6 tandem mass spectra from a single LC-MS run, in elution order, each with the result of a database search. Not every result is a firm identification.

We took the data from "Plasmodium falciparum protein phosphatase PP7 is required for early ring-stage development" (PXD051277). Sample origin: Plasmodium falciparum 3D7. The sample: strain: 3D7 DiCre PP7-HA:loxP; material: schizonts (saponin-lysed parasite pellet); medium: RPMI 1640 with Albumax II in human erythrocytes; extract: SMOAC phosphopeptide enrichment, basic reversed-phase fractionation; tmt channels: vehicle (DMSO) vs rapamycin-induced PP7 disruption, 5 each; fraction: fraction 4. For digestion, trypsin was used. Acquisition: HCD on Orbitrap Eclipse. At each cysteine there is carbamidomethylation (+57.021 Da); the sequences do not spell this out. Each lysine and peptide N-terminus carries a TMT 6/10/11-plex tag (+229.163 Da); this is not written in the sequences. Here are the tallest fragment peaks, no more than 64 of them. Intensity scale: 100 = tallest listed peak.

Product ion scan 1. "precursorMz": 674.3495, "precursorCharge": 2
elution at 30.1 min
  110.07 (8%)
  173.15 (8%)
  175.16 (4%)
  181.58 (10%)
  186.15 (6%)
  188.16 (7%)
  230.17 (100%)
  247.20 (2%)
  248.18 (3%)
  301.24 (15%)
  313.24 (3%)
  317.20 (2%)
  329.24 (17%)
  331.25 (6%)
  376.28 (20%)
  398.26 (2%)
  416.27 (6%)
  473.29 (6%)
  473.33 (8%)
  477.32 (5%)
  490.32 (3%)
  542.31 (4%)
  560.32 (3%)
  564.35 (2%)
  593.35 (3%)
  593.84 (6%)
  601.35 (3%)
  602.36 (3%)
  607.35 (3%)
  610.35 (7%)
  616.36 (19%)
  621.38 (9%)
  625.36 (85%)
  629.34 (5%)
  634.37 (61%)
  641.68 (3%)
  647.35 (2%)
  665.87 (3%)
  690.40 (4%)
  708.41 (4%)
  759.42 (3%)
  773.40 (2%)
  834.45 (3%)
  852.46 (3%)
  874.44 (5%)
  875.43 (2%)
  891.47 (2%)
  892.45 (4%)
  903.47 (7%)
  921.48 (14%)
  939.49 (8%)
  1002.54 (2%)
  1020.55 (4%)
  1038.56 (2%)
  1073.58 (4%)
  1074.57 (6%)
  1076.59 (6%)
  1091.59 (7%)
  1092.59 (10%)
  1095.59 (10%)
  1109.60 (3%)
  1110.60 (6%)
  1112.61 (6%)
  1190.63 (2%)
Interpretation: VSGSS(+79.97)GSTK
Reliability: weak, 55%
Competing matches: VSGS(+79.97)SGSTK (weak, 40%)
The site of the modification is ambiguous.
Measured neutral mass: 1346.684 Da
Ions assigned (top candidate): 230.17 -> cleaved tag | 625.36 -> precursor-H3PO4(2+) | 376.28 -> y1 | 329.24 -> b1 | 301.24 -> a1 | 921.48 -> y8-H3PO4 | 621.38 -> y4 | 416.27 -> b2 | 473.29 -> b3 | 477.32 -> y2 | 874.44 -> b8-H3PO4 | 629.34 -> b5-H3PO4 | 542.31 -> b4-H2O | 690.40 -> y5-H3PO4 | 560.32 -> b4 | 834.45 -> y7-H3PO4 | 564.35 -> y3 | 398.26 -> b2-H2O | 773.40 -> b7-H3PO4

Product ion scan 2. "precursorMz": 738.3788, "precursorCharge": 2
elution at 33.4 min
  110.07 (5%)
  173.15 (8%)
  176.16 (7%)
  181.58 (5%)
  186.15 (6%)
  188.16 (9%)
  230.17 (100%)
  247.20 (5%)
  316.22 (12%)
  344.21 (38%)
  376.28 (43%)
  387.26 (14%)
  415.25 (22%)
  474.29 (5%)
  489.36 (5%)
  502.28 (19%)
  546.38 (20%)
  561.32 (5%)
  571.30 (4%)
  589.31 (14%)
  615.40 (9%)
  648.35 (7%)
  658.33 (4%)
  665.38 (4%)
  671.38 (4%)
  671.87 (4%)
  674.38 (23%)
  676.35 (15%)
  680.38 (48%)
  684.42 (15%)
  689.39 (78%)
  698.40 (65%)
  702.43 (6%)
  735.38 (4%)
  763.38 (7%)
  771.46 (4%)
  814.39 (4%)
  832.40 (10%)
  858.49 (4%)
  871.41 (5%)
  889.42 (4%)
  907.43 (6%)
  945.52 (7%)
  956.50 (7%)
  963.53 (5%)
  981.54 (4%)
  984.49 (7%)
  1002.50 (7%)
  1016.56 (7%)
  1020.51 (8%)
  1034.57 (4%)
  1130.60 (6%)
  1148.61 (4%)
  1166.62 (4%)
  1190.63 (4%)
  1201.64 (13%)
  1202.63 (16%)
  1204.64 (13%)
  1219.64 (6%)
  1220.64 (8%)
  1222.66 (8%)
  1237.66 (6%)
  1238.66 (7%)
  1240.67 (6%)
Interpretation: NASSSSS(+79.97)GIK
Reliability: very strong, 98%
Cleavages seen: 9 of 9
Measured neutral mass: 1474.743 Da
Residues the ladder does not order: none
Ions assigned: 230.17 -> cleaved tag | 689.39 -> precursor-H3PO4(2+) | 376.28 -> y1 | 344.21 -> b1 | 415.25 -> b2 | 546.38 -> y3 | 502.28 -> b3 | 676.35 -> b5 | 589.31 -> b4 | 387.26 -> a2 | 316.22 -> a1 | 832.40 -> b7-H3PO4 | 615.40 -> y4-H3PO4 | 648.35 -> a5 | 1002.50 -> b9-H3PO4 | 763.38 -> b6 | 702.43 -> y5-H3PO4 | 474.29 -> a3 | 489.36 -> y2 | 561.32 -> a4 | 963.53 -> y8-H3PO4 | 889.42 -> b8-H3PO4 | 658.33 -> b5-H2O | 571.30 -> b4-H2O | 735.38 -> a6 | 1034.57 -> y9-H3PO4

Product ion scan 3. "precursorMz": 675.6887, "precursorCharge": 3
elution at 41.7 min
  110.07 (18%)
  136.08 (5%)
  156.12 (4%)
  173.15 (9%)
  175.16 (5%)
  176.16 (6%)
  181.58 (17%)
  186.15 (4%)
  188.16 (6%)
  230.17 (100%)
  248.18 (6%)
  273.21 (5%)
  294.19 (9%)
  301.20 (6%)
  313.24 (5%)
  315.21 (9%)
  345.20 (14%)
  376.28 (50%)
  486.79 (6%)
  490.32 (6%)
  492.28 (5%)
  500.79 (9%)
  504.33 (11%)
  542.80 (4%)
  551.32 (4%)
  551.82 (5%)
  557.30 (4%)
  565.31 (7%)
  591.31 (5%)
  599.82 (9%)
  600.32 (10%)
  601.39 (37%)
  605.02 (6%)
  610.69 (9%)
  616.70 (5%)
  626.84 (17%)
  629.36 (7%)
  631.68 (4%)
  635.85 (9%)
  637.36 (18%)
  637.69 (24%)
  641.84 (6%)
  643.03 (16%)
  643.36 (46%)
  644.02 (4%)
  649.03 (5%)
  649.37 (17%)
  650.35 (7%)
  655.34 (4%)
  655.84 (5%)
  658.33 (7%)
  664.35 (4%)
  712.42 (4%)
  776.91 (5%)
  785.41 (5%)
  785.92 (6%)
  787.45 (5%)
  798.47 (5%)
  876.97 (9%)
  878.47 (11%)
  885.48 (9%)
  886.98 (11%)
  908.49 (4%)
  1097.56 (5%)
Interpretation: SRRELEES(+79.97)QPQK
Reliability: very strong, 99%
Cleavages seen: 6 of 11
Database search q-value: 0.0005
Measured neutral mass: 2024.044 Da
Residues the ladder does not order: S1-R3, E4-E6, S8-Q9
Ions assigned: 230.17 -> cleaved tag | 376.28 -> y1 | 601.39 -> y3 | 643.03 -> precursor-H3PO4(3+) | 504.33 -> y2 | 600.32 -> b8-H3PO4(2+) 13C | 500.79 -> b6(2+) | 599.82 -> b8-H3PO4(2+) | 315.21 -> b3(2+) | 565.31 -> b7(2+) | 301.20 -> y3(2+) | 492.28 -> b6-NH3(2+) | 798.47 -> y5-H3PO4 | 712.42 -> y4-NH3

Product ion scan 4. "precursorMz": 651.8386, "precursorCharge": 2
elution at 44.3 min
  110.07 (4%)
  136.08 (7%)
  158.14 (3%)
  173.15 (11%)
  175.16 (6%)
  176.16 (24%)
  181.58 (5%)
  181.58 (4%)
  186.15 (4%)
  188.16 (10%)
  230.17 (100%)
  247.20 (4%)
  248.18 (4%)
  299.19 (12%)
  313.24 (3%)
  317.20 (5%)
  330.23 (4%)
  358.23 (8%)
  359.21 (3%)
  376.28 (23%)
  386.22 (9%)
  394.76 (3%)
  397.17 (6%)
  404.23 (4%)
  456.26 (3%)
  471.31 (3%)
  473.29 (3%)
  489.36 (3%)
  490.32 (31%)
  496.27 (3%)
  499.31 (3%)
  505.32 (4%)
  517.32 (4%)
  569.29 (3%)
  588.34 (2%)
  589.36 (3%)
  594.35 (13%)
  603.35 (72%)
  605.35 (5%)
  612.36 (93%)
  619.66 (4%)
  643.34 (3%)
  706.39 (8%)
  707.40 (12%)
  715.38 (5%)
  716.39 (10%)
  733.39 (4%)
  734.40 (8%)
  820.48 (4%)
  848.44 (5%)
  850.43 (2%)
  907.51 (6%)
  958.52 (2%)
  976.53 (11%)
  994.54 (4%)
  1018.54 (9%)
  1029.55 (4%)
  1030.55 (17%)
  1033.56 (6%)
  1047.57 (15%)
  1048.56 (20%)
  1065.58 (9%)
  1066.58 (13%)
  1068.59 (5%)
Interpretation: SSIT(+79.97)DNK
Reliability: weak, 45%
Competing matches: S(+79.97)SITDNK (weak, 40%); SS(+79.97)ITDNK (very weak, 5%)
The site of the modification is ambiguous.
Measured neutral mass: 1301.663 Da
Ions assigned (top candidate): 230.17 -> cleaved tag | 490.32 -> y2 | 376.28 -> y1 | 386.22 -> b2-H2O | 605.35 -> y3 | 715.38 -> b5-H3PO4 | 317.20 -> b1 | 404.23 -> b2 | 517.32 -> b3 | 473.29 -> y2-NH3 | 499.31 -> b3-H2O

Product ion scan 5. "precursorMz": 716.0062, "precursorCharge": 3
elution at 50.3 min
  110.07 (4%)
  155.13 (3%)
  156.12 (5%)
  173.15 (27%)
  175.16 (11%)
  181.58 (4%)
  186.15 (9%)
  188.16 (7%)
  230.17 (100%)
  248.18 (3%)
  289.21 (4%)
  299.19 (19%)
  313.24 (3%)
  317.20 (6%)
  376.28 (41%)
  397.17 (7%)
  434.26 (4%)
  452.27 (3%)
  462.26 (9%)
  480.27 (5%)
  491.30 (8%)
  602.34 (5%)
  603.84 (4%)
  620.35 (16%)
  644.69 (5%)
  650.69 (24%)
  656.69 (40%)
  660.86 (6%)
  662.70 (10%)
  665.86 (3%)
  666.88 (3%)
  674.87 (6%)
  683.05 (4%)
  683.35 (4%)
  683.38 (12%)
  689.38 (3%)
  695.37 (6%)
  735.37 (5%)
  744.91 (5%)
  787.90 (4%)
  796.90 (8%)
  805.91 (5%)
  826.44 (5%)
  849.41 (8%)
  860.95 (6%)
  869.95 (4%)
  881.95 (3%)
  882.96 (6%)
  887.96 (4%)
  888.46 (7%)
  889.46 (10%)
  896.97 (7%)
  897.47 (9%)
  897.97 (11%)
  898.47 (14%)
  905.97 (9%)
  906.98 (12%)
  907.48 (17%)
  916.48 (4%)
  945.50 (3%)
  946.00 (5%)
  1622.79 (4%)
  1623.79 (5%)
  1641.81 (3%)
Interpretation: S(+79.97)YVS(+79.97)NKNDEDK
Reliability: very strong, 99%
Cleavages seen: 8 of 10
Measured neutral mass: 2144.997 Da
Residues the ladder does not order: Y2-S4
Ions assigned: 230.17 -> cleaved tag | 376.28 -> y1 | 620.35 -> y3 | 462.26 -> b2-H3PO4 | 849.41 -> y5 | 491.30 -> y2 | 397.17 -> b1 | 695.37 -> y8-H3PO4(2+) | 660.86 -> y7(2+) | 602.34 -> y3-H2O | 735.37 -> y4 | 744.91 -> y9-H3PO4(2+) | 826.44 -> y10-H3PO4(2+) | 683.35 -> precursor-H3PO4(3+) | 603.84 -> y6(2+)

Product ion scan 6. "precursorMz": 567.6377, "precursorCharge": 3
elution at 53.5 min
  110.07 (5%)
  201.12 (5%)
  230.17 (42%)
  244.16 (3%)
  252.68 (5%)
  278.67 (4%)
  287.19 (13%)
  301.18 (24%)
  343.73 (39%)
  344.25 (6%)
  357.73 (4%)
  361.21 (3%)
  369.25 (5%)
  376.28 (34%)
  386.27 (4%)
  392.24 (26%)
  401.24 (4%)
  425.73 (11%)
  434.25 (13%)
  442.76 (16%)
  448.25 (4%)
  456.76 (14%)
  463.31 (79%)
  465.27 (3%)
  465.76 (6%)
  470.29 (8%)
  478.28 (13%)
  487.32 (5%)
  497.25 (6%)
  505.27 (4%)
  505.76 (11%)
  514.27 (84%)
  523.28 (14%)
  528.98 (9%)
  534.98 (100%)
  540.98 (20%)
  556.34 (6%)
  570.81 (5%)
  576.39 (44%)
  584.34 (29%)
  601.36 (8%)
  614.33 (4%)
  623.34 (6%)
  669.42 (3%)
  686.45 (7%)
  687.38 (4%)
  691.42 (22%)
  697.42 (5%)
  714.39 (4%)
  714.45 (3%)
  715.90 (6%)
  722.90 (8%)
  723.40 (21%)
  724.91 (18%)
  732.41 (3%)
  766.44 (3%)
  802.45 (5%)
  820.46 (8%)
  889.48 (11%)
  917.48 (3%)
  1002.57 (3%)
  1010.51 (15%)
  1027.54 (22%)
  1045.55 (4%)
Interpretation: RTNIS(+79.97)EDLSK
Reliability: very strong, 99%
Cleavages seen: 9 of 9
Measured neutral mass: 1699.891 Da
Residues the ladder does not order: none
Ions assigned: 534.98 -> precursor-H3PO4(3+) | 514.27 -> b7-H3PO4(2+) | 463.31 -> y2 | 576.39 -> y3 | 230.17 -> cleaved tag | 376.28 -> y1 | 584.34 -> b3-NH3 | 392.24 -> b5-H3PO4(2+) | 301.18 -> b3(2+) | 691.42 -> y4 | 1027.54 -> b7-H3PO4 | 456.76 -> b6-H3PO4(2+) | 889.48 -> y6-H3PO4 | 601.36 -> b3 | 820.46 -> y5 | 470.29 -> b2-NH3 | 686.45 -> a4 | 487.32 -> b2 | 570.81 -> b8-H3PO4(2+) | 697.42 -> b4-NH3 | 201.12 -> internal LS | 802.45 -> y5-H2O | 357.73 -> b4(2+) | 386.27 -> b1 | 614.33 -> b9-H3PO4(2+) | 714.45 -> b4 | 244.16 -> b2(2+) | 1002.57 -> y7-H3PO4